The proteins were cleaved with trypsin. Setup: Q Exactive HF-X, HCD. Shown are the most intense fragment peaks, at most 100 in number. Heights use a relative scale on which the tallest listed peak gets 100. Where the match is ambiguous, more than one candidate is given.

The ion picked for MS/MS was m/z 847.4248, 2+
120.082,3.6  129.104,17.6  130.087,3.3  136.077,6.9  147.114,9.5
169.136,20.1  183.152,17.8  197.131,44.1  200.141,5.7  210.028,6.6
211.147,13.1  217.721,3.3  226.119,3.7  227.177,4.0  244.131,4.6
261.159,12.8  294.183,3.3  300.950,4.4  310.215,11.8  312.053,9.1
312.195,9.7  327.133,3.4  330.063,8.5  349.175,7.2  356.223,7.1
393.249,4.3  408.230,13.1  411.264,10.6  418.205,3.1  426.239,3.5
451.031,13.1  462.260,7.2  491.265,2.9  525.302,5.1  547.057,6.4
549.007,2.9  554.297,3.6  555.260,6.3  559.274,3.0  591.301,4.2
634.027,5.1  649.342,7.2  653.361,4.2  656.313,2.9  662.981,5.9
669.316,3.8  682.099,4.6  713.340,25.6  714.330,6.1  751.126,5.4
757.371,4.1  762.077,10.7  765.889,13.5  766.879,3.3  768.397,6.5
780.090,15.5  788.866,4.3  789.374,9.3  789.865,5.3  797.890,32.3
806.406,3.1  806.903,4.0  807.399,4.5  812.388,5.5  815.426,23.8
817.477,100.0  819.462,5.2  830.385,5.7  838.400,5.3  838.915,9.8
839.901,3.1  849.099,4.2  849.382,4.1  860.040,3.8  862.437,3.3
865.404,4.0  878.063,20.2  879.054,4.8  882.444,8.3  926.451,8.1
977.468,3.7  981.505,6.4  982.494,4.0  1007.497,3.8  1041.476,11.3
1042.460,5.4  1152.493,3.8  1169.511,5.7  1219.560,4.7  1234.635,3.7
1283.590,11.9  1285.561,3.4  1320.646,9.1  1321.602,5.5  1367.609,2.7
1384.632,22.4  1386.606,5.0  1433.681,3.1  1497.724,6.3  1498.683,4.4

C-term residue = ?
The residue is lysine (K).

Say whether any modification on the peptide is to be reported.
Yes, it carries oxidation on M12.

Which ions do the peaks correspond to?
147.11 -> y1; 261.16 -> y2; 408.23 -> y3; 555.26 -> y4; 656.31 -> y5; 713.34 -> y6; 926.45 -> y8; 1041.48 -> y9; 1283.59 -> y11; 1384.63 -> y12; 1497.72 -> y13; 797.89 -> y14²⁺; 197.13 -> b2; 310.22 -> b3; 411.26 -> b4; 525.30 -> b5; 653.36 -> b6; 768.40 -> b7; 882.44 -> b8; 981.51 -> b9; 1433.68 -> b13; 129.10 -> y1-H2O; 130.09 -> y1-NH3; 244.13 -> y2-NH3; 491.27 -> y4-CH4SO; 649.34 -> y6-CH4SO; 1152.49 -> y10-NH3; 1367.61 -> y12-NH3; 765.89 -> y14-CH4SO²⁺; 788.87 -> y14-H2O²⁺; 789.37 -> y14-NH3²⁺; 393.25 -> b4-H2O; 865.40 -> b8-NH3; 169.14 -> a2; 815.43 -> precursor-CH4SO²⁺; 838.40 -> precursor-H2O²⁺; 838.92 -> precursor-NH3²⁺; 183.15 -> int. PI-CO; 211.15 -> int. PI; 294.18 -> int. PIT-H2O; 312.20 -> int. PIT; 426.24 -> int. PITN; 554.30 -> int. PITNQ; 120.08 -> imm F

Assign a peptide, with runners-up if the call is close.
VPITNQDNVGTM(ox)FNK
Posterior probability: 0.99